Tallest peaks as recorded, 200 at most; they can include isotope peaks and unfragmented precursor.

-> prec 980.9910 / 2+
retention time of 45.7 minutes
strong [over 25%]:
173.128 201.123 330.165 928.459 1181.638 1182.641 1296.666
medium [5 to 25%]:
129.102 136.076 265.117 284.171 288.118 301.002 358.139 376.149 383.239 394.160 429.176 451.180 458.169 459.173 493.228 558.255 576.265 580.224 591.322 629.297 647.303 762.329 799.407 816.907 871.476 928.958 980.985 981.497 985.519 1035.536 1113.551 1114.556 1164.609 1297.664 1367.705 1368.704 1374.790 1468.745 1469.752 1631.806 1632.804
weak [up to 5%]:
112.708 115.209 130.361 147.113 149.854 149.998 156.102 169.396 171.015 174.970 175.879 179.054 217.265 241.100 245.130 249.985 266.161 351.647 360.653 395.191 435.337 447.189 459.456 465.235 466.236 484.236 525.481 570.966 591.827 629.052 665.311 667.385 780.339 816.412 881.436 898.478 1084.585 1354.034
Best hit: TVEYTADPVNGFNAVVHK
Chance of being right: 99%
Other candidates: none
Modified residues: none | Calculated mass: 1959.9690 Da | Share of listed intensity explained: 65% | Cleavages seen: 13 of 17 | Precursor neutral mass: 1959.967 Da | Stretches of unproven order: T1-V2, G11-F12, N13-V15
Explained peaks: y1-H2O at 129.102, Imm-Y at 136.076, y1 at 147.113, a2 at 173.128, b2 at 201.123, internal-YT at 265.117, y2-H2O at 266.161, y2 at 284.171, internal-TAD at 288.118, b3 at 330.165, internal-EYT-H2O at 376.149, y3 at 383.239, internal-EYT at 394.160, internal-YTAD at 451.180, a4 at 465.235, b4 at 493.228, b5-H2O at 576.265, y11(2+) at 591.322, y11(2+) 13C at 591.827, b6-H2O at 647.303, b6 at 665.311, y6 at 667.385, b7-H2O at 762.329, b7 at 780.339, y15(2+) at 816.412, y15(2+) 13C at 816.907, y8 at 871.476, p(2+) at 980.985, y9 at 985.519, y10 at 1084.585, y11-NH3 at 1164.609, y11 at 1181.638, y11 13C at 1182.641, y12 at 1296.666, y12 13C at 1297.664, y13 at 1367.705, y13 13C at 1368.704, y14 at 1468.745, y14 13C at 1469.752, y15 at 1631.806, y15 13C at 1632.804

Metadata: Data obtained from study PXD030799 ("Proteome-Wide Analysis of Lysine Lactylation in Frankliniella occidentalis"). Sample source (organism): Frankliniella sp. BIOUG14947-G11. Sample conditions: material: whole insect; extract: anti-lactyllysine immunoaffinity enrichment. The peptides come from proteins digested with trypsin. Acquired on Q Exactive HF with HCD.